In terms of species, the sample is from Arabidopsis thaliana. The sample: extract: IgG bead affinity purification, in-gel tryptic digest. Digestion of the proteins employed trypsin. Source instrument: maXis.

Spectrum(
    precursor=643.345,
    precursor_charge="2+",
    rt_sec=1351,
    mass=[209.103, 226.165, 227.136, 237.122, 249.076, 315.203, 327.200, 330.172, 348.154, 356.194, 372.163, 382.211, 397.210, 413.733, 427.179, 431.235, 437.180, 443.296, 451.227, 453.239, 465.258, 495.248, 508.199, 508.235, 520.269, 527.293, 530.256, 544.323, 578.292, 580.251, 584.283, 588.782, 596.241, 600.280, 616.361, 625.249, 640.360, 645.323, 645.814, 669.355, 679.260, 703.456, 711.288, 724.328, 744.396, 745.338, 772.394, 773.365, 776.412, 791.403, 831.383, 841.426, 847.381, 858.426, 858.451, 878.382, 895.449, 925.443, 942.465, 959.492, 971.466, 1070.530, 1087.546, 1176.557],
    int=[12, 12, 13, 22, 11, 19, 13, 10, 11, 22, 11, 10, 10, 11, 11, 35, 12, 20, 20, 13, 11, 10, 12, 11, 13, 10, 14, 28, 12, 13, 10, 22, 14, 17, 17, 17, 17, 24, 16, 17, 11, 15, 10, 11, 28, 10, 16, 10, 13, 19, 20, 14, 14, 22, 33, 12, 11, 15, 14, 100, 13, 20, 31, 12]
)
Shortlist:
1. VVQTNEALGQAR - firm
Modified residues: none | Chemical formula: C53H92N18O19 | Backbone bonds with an ion: 6 of 11 | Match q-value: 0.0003 | Measured neutral mass: 1284.675 Da | Order not shown by the fragments: E6-A7, G9-R12
Fragment matches:
959.492	y9
431.235	y4
858.451	y8
1087.546	y10
544.323	y5
744.396	y7
1070.530	y10-17
841.426	y8-17
942.465	y9-17
327.200	b3
895.449	b9-17
527.293	y5-17